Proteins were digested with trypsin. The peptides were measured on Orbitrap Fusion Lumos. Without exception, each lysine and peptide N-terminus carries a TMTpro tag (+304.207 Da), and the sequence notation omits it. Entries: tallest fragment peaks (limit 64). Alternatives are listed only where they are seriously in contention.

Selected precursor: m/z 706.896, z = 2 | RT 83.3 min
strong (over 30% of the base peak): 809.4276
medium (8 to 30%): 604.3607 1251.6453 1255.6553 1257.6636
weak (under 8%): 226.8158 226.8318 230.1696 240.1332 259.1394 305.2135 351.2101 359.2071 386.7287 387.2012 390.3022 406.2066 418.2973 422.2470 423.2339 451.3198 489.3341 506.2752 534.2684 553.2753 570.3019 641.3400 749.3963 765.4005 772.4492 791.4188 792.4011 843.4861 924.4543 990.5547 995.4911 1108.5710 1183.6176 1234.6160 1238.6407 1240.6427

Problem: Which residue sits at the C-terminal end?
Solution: Arginine, written R.

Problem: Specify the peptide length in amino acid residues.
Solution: Its length is 10 residues.

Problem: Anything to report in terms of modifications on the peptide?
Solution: No.

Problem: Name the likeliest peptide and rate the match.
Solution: LADPAAFFTR
Reliability: 0.99
Close rivals: none in contention

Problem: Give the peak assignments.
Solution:
809.4276: y7
604.3607: b3
843.4861: b6
418.2973: b1
995.4911: y9
792.4011: y7-17
489.3341: b2
390.3022: a1
772.4492: b5
990.5547: b7
305.2135: tag ion
387.2012: int. PAAF
259.1394: y2-17
406.2066: y3-17
791.4188: y7-18
924.4543: y8
240.1332: int. PAA
534.2684: int. PAAFF
641.3400: y5
423.2339: y3
570.3019: y4
553.2753: y4-17

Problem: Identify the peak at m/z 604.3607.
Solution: The peak at m/z 604.3607 belongs to b3, i.e. the first 3 residues (LAD), charge 1+.